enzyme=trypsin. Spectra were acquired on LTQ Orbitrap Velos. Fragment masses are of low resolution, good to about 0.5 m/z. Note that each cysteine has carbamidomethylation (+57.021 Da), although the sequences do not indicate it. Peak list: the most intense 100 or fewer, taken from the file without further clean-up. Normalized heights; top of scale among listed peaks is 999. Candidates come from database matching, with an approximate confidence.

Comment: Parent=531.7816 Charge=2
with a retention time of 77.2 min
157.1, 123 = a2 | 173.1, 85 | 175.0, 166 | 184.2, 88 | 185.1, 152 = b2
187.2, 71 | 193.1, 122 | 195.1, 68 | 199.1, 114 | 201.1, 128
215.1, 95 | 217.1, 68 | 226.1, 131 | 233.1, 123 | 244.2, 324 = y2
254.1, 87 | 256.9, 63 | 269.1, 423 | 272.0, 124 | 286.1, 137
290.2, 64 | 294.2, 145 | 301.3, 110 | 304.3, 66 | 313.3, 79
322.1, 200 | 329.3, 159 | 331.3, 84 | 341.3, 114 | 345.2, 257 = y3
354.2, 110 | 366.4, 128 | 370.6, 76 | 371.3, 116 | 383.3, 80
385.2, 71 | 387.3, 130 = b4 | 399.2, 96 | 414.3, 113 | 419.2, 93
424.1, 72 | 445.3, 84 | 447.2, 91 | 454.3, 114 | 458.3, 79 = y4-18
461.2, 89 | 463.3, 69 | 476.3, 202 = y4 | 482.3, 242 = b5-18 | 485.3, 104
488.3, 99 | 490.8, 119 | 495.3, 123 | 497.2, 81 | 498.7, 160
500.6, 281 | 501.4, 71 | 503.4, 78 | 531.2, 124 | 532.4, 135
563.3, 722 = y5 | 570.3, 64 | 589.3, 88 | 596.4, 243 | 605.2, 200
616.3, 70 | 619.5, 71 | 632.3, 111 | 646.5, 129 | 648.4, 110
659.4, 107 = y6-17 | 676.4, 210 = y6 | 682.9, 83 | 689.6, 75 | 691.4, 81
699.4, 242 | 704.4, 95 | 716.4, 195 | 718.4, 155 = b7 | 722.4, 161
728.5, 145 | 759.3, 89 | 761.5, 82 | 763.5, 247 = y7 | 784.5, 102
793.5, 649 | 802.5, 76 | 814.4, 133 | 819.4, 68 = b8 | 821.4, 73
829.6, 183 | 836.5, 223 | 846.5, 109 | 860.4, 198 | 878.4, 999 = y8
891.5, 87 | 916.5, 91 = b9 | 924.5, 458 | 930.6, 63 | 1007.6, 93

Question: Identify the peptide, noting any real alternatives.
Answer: AIDSISMTPK
Assignment confidence: near certain, 99%